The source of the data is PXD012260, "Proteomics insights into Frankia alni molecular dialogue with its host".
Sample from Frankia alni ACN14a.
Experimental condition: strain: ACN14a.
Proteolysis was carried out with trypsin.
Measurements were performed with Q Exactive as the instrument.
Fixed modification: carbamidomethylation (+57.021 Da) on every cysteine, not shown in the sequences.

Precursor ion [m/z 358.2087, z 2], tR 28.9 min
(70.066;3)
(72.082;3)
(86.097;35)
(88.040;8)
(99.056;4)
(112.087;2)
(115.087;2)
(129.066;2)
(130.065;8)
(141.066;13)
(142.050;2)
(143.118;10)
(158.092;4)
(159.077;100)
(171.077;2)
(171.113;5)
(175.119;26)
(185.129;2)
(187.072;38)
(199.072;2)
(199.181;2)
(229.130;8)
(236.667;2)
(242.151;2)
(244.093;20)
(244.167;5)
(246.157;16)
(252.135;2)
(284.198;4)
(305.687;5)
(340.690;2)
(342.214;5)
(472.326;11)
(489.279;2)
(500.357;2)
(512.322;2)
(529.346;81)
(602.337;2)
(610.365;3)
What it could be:
1. DAGLLAR - 0.90
PTMs: none | Molecular formula: C30H54N10O10 | Precursor mass error: +0.6 ppm | Backbone bonds with an ion: 4 of 6 | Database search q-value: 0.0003 | Taxon: Frankia alni
Ions assigned: Imm-L/I = 86.097; a(1) = 88.040; Imm-R-NH3 = 112.087; internal-AG = 129.066; internal-GL-CO = 143.118; y(1)-NH3 = 158.092; a(2) = 159.077; internal-GL = 171.113; y(1) = 175.119; internal-LA = 185.129; b(2) = 187.072; y(2)-NH3 = 229.130; y(4) 2+ = 236.667; internal-AGL = 242.151; b(3) = 244.093; y(2) = 246.157; internal-GLL = 284.198; y(3)-NH3 = 342.214; y(4) = 472.326; y(5)-NH3 = 512.322; y(5) = 529.346